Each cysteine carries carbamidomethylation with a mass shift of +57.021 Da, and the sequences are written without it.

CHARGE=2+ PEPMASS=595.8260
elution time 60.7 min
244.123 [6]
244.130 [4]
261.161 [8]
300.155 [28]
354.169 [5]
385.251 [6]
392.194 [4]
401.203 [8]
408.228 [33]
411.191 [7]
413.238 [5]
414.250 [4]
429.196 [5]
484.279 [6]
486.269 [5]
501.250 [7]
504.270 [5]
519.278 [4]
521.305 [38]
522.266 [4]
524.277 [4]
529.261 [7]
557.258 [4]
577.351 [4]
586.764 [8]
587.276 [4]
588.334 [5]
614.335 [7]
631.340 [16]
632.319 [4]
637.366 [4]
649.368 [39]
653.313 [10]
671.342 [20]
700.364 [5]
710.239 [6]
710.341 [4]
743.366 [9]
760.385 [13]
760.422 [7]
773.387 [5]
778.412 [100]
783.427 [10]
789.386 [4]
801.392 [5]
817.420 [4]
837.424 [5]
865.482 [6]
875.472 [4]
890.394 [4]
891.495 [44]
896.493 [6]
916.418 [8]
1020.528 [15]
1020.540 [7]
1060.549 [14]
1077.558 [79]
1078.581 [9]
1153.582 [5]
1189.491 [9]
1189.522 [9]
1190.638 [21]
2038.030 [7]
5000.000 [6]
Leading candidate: LGEIEQLFNK (very high)
Mods: none
Molecular formula: C54H87N13O17
Calculated monoisotopic mass: 1189.6343 Da
Precursor mass error: +2.7 ppm
Matched intensity: 58%
Cleavages seen: 8 of 9
Residues the ladder does not order: N9-K10
What each peak is: 244.13 [y2-NH3+], 261.16 [y2+], 300.16 [b3+], 408.23 [y3+], 413.24 [b4+], 429.20 [internal GEIE], 484.28 [internal IEQL], 521.31 [y4+], 524.28 [b5-H2O+], 649.37 [y5+], 653.31 [b6-NH3+], 778.41 [y6+], 783.43 [b7+], 891.50 [y7+], 1020.54 [y8+], 1077.56 [y9+], 1190.64 [prec+]

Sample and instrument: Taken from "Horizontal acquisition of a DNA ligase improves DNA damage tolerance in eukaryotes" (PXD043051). Sample origin: Adineta vaga. Sample details: material: whole animal soluble protein extract. Protease used: trypsin. Run on timsTOF Pro.